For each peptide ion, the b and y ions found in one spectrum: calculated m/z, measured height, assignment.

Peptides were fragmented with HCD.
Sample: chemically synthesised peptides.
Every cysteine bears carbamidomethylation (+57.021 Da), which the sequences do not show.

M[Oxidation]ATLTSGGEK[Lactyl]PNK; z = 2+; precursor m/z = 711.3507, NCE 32
147.113;30 = y1
219.080;100 = b2
320.127;42 = b3
358.208;67 = y3
534.259;15 = b5
558.325;23 = y4
638.298;4 = b12(2+)
687.367;5 = y5
744.389;19 = y6
888.442;25 = y8
989.490;65 = y9
1102.574;17 = y10

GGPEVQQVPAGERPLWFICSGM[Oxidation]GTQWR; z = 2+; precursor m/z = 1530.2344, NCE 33
175.119;100 = y1
361.198;38 = y2
440.214;53 = b5
489.257;32 = y3
568.273;24 = b6
647.326;20 = y5
795.400;39 = b8
924.973;42 = b17(2+)
1305.655;18 = b13

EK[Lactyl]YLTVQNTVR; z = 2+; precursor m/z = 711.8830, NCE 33
175.119;19 = y1
274.187;4 = y2
330.166;35 = b2
375.235;5 = y3
489.278;12 = y4
493.229;15 = b3
606.313;1 = b4
617.337;32 = y5
707.361;1 = b5
716.405;37 = y6
817.453;96 = y7
930.537;66 = y8
1093.600;100 = y9

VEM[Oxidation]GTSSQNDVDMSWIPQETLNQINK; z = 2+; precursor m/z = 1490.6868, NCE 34
229.118;7 = b2
261.156;14 = y2
374.240;6 = y3
376.154;4 = b3
502.298;10 = y4
616.341;16 = y5
729.425;9 = y6
830.473;19 = y7
950.388;4 = b9
959.516;5 = y8
1065.415;4 = b10
1184.627;100 = y10
1297.711;8 = y11
1483.790;4 = y12
1570.822;5 = y13

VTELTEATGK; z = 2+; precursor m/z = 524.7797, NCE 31
147.113;82 = y1
201.123;100 = b2
204.134;16 = y2
305.182;26 = y3
330.166;35 = b3
360.200;13 = y7(2+)
376.219;38 = y4
443.250;20 = b4
475.245;35 = y9(2+)
505.262;23 = y5
606.309;99 = y6
719.393;64 = y7
744.377;78 = b7
848.436;92 = y8
949.484;46 = y9

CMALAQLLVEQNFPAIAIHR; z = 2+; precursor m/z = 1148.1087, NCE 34
175.119;71 = y1
312.178;28 = y2
425.262;13 = y3
496.299;34 = y4
609.383;18 = y5
777.473;89 = y7
924.541;36 = y8
1038.584;48 = y9
1166.643;41 = y10
1295.686;100 = y11
1394.754;87 = y12
1507.838;78 = y13
1620.922;28 = y14
1748.981;21 = y15
1820.018;13 = y16

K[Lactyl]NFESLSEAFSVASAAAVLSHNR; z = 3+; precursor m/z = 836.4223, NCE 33
175.119;91 = y1
315.166;99 = b2
434.243;17 = y8(2+)
462.235;46 = b3
513.253;44 = y4
626.337;63 = y5
725.405;38 = y6
796.442;47 = y7
867.480;66 = y8
938.517;63 = y9
1025.549;80 = y10
1078.505;24 = b9
1096.586;100 = y11
1282.686;50 = y13
1429.755;22 = y14
1500.792;20 = y15

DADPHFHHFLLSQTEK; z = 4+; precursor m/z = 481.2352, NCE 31
147.113;100 = y1
187.071;83 = b2
274.117;1 = b7(3+)
276.155;33 = y2
302.098;26 = b3
353.193;1 = y6(2+)
368.201;1 = y9(3+)
444.216;1 = b11(3+)
473.226;55 = b12(3+)
479.202;31 = b8(2+)
505.262;14 = y4
508.597;7 = y12(3+)
536.210;4 = b5
540.948;98 = y13(3+)
551.798;11 = y9(2+)
552.736;26 = b9(2+)
579.290;24 = y14(3+)
592.294;100 = y5
602.969;9 = y15(3+)
609.278;18 = b10(2+)
620.328;5 = y10(2+)
665.820;5 = b11(2+)
683.278;4 = b6
693.862;2 = y11(2+)
705.378;59 = y6
709.336;2 = b12(2+)
762.391;9 = y12(2+)
818.462;39 = y7
820.337;11 = b7
957.396;10 = b8
965.530;18 = y8
1102.589;6 = y9

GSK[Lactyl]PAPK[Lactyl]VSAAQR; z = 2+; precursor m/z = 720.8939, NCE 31
145.061;1 = b2
175.119;8 = y1
303.178;1 = y2
316.180;1 = y6(2+)
345.177;16 = b3
374.215;3 = y3
442.230;4 = b4
445.252;2 = y4
464.764;62 = y8(2+)
500.283;4 = y9(2+)
513.267;6 = b5
532.284;11 = y5
548.809;35 = y10(2+)
610.320;1 = b6
631.352;9 = y6
648.867;6 = y11(2+)
810.436;1 = b7
831.468;2 = y7
928.521;63 = y8
999.558;10 = y9
1096.611;100 = y10
1138.610;1 = b11

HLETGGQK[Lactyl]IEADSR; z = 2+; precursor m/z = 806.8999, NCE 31
175.119;19 = y1
251.150;100 = b2
262.151;77 = y2
362.175;33 = b7(2+)
377.178;4 = y3
380.193;11 = b3
448.215;12 = y4
462.233;3 = b8(2+)
481.241;8 = b4
538.262;6 = b5
566.783;1 = y10(2+)
577.258;10 = y5
595.283;2 = b6
617.307;3 = y11(2+)
690.342;11 = y6
723.342;3 = b7
738.370;6 = y13(2+)
890.458;8 = y7
923.458;8 = b8
1018.516;7 = y8
1036.542;3 = b9
1075.538;12 = y9
1132.559;23 = y10
1165.585;4 = b10
1233.607;33 = y11
1236.622;1 = b11
1351.649;15 = b12
1362.650;62 = y12
1475.734;14 = y13